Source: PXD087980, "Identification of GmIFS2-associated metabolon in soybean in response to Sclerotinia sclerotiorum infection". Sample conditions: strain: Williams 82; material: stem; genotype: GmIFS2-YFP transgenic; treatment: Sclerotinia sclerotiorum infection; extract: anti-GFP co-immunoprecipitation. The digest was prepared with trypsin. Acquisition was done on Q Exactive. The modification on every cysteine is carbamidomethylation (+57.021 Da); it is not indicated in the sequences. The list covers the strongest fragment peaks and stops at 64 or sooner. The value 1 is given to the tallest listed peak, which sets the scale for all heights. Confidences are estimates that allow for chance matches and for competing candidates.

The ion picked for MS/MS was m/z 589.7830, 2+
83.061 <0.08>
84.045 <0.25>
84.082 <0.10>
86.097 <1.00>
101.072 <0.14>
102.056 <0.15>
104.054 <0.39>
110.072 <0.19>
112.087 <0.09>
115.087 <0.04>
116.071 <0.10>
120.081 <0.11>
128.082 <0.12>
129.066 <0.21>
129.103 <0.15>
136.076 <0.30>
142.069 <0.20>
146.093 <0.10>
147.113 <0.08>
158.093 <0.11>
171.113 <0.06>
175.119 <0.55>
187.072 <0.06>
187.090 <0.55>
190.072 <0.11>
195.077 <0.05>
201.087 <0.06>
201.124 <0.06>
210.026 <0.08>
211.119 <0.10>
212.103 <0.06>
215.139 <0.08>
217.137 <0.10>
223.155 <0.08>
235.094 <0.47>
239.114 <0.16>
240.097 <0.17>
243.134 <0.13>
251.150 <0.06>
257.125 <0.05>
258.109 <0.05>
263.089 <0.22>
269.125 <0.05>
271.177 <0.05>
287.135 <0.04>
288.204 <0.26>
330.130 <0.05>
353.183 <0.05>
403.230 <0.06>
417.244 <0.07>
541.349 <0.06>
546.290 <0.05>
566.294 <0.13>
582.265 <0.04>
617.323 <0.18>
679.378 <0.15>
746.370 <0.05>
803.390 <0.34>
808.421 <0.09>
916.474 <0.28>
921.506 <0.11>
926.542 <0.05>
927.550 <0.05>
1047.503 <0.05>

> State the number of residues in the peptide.
10 residues.

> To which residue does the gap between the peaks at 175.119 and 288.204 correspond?
The peaks are 113.085 apart, matching leucine or isoleucine (L/I) with residue mass 113.084.

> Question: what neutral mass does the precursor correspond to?
Result 1177.551 Da; calc: (m/z − 1.00728) × 2.

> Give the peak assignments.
[(86.097, "immonium L/I"), (175.119, "y1"), (235.094, "a2"), (104.054, "immonium M"), (803.390, "y7"), (916.474, "y8"), (288.204, "y2"), (84.045, "immonium E-H2O"), (263.089, "b2"), (617.323, "y5"), (240.097, "GEA-H2O internal"), (102.056, "immonium E"), (243.134, "EI internal"), (158.093, "y1-NH3"), (112.087, "immonium R-NH3"), (215.139, "EI-CO internal"), (417.244, "y3"), (187.072, "GE internal"), (201.087, "EA internal"), (171.113, "LG internal"), (746.370, "y6"), (258.109, "GEA internal"), (271.177, "y2-NH3"), (330.130, "EAE internal"), (546.290, "y4")]

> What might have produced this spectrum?
MMLGEAEEIR
Probability correct: 99%
Other contenders: none

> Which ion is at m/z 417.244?
The peak at m/z 417.244 is the ion y3, which here means the last 3 residues (EIR), charge 1+.

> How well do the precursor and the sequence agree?
Compared with the calculated m/z (589.7808), the error amounts to +3.7 ppm.

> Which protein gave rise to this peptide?
2-hydroxyisoflavanone synthase (IFS2, Q9SWR5), residues 190 to 199 (not unique: other genes encoding it, 6).

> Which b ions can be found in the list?
b2.